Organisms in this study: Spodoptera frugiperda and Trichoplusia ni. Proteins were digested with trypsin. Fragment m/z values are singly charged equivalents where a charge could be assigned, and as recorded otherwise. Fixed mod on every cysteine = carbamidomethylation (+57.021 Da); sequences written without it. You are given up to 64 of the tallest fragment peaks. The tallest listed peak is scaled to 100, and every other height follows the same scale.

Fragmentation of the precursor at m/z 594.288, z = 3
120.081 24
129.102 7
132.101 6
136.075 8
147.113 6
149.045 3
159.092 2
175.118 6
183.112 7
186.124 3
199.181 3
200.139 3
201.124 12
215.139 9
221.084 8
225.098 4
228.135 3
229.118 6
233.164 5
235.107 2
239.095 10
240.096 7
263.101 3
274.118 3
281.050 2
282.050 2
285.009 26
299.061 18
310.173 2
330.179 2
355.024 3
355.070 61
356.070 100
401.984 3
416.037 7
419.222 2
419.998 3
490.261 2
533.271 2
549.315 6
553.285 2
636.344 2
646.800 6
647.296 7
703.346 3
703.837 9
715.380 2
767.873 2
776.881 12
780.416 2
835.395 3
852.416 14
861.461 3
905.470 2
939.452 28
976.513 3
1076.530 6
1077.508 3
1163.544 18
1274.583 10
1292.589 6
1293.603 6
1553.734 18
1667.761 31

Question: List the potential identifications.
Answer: LN(deam)FLESHSSEFNVTR
Confidence in the match: 98%

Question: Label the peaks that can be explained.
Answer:
  1667.761 y14
  939.452 y8
  120.081 immonium F
  1163.544 y10
  852.416 y7
  776.881 y13^2+
  201.124 a2
  1274.583 b11-H2O
  647.296 b11^2+ iso1
  229.118 b2
  646.800 b11^2+
  1076.530 y9
  1293.603 b11 iso1
  1292.589 b11
  175.118 y1
  703.346 y12^2+
  835.395 y7-NH3
  636.344 y5
  767.873 y13-H2O^2+

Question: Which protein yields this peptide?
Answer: Lon protease homolog, mitochondrial (LOC118273902, A0A9R0DBQ1, Spodoptera frugiperda), residues 450 to 464; it is shared, with other genes numbering 2.

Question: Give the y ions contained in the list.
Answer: y1, y5, y7, y8, y9, y10, y12, y13 and y14.

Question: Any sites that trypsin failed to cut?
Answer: No missed sites.